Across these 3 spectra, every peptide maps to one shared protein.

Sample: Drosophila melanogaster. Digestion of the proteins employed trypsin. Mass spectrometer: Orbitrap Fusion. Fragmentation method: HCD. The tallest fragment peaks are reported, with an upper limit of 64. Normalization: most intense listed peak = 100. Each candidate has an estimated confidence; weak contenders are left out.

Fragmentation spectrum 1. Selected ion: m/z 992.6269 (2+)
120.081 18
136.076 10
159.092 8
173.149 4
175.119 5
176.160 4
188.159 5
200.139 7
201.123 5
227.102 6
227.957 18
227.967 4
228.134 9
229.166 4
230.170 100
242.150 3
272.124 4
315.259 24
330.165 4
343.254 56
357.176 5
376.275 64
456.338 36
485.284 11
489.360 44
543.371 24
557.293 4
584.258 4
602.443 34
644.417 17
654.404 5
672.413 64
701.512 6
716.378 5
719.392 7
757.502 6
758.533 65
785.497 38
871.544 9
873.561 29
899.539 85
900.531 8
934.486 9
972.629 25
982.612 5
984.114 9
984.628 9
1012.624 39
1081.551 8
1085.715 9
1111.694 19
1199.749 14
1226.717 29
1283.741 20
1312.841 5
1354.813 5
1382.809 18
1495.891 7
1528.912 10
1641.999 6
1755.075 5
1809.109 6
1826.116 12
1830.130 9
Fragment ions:
* 376.28 = y1
* 489.36 = y2
* 602.44 = y3
* 701.51 = y4
* 758.53 = y5
* 873.56 = y6
* 972.63 = y7
* 1085.72 = y8
* 1199.75 = y9
* 1312.84 = y10
* 1528.91 = y12
* 1642.00 = y13
* 343.25 = b1
* 456.34 = b2
* 543.37 = b3
* 672.41 = b4
* 785.50 = b5
* 899.54 = b6
* 1012.62 = b7
* 1111.69 = b8
* 1226.72 = b9
* 1283.74 = b10
* 1382.81 = b11
* 1495.89 = b12
* 654.40 = b4-H2O
* 315.26 = a1
* 644.42 = a4
* 757.50 = a5
* 871.54 = a6
* 984.63 = a7
* 1354.81 = a11
* 984.11 = precursor-NH3(2+)
* 200.14 = LN-CO internal
* 201.12 = LS internal
* 228.13 = LN internal
* 272.12 = VDG internal
* 330.17 = LSE internal
* 357.18 = ELN internal
* 230.17 = intact tag
Candidate sequences: {"[+229.1629]-LLSELNIVDGVILK[+229.1629]": "99%"}

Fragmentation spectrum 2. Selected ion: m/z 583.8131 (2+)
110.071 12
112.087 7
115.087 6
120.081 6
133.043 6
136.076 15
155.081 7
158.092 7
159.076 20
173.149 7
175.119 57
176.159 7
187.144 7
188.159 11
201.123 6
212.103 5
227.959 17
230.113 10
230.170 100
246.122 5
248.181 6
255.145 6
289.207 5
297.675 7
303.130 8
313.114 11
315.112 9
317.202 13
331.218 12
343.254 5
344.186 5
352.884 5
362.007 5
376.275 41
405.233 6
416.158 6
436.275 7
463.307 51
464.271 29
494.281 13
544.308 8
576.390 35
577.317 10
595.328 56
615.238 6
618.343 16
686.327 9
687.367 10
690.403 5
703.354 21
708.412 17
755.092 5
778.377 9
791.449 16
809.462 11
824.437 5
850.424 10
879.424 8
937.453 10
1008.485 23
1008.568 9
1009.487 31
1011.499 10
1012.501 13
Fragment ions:
* 175.12 = y1
* 703.35 = y6
* 850.42 = y7
* 317.20 = b1
* 464.27 = b2
* 618.34 = b4
* 778.38 = b5
* 879.42 = b6
* 158.09 = y1-NH3
* 686.33 = y6-NH3
* 289.21 = a1
* 436.28 = a2
* 315.11 = PGC[+57.0215] internal
* 416.16 = PGC[+57.0215]T internal
* 112.09 = imm R-NH3
* 120.08 = imm F
* 133.04 = imm C(cam)
* 230.17 = intact tag
Candidate sequences: {"[+229.1629]-SFPGC[+57.0215]TIR": "99%"}

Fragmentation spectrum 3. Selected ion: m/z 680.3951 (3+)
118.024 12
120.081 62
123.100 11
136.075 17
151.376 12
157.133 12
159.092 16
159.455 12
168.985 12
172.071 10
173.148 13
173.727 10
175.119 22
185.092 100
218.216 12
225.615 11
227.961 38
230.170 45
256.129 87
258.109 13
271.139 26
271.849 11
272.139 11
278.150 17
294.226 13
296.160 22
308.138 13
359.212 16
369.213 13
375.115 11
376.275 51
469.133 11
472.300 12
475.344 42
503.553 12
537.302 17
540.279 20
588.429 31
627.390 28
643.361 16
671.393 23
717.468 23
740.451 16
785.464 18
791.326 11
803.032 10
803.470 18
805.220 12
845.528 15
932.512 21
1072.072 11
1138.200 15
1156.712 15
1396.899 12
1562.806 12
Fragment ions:
* 376.28 = y1
* 475.34 = y2
* 588.43 = y3
* 717.47 = y4
* 845.53 = y5
* 1156.71 = y8
* 627.39 = y9(2+)
* 185.09 = b2
* 256.13 = b3
* 369.21 = b4
* 540.28 = b6
* 172.07 = NG internal
* 258.11 = QE internal
* 271.14 = NGV internal
* 278.15 = PPT-H2O internal
* 296.16 = PPT internal
* 537.30 = PPTLQ internal
* 120.08 = imm F
* 230.17 = intact tag
Candidate sequences: {"[+42.0106]-AAAINGVFPPTLQELVK[+229.1629]": "99%"}

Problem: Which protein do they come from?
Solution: SUMO-activating enzyme subunit (Uba2, Q7KJV6).

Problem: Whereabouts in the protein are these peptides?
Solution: AAAINGVFPPTLQELVK (2-18), SFPGCTIR (171-178), LLSELNIVDGVILK (519-532).

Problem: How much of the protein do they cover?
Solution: 39 of 700 residues covered (6%).